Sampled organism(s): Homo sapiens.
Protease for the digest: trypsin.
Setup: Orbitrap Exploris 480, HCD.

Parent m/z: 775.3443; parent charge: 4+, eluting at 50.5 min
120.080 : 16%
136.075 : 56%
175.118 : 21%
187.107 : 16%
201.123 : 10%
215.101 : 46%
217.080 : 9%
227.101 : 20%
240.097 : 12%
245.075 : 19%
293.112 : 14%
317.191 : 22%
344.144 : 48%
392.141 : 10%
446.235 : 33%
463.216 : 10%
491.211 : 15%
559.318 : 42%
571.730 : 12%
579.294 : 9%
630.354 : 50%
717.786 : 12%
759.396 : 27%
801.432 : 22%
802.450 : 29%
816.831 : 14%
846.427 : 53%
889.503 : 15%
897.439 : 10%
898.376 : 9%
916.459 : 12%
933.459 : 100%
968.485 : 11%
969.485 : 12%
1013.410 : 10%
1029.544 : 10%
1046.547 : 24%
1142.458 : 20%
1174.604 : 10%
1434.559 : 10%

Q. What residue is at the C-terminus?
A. Arginine, symbol R.

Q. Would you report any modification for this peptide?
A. Yes, carbamidomethylation on C7 and oxidation on M10.

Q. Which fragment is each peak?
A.
  120.080 imm. F
  136.075 imm. Y
  175.118 y1
  187.107 a2
  201.123 LS internal
  215.101 b2
  217.080 SE internal
  245.075 DE internal
  293.112 EY internal
  317.191 y3
  344.144 b3
  392.141 DEF internal
  446.235 y4
  463.216 a4
  491.211 b4
  559.318 y5
  579.294 y11-NH3++
  630.354 y6
  759.396 y7
  816.831 b14++
  846.427 y8
  933.459 y9
  1046.547 y10
  1174.604 y11

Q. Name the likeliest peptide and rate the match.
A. VDEFPLC[+57.0215]GHM[+15.9949]VSDEYEQLSSEALEAAR
Confidence in the match: 0.99
Not ruled out: none

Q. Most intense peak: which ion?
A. m/z 933.459 corresponds to y9, i.e. the last 9 residues (SSEALEAAR), charge 1+.

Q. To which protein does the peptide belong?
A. Large ribosomal subunit protein uL16 (RPL10, P27635), residues 43 to 69.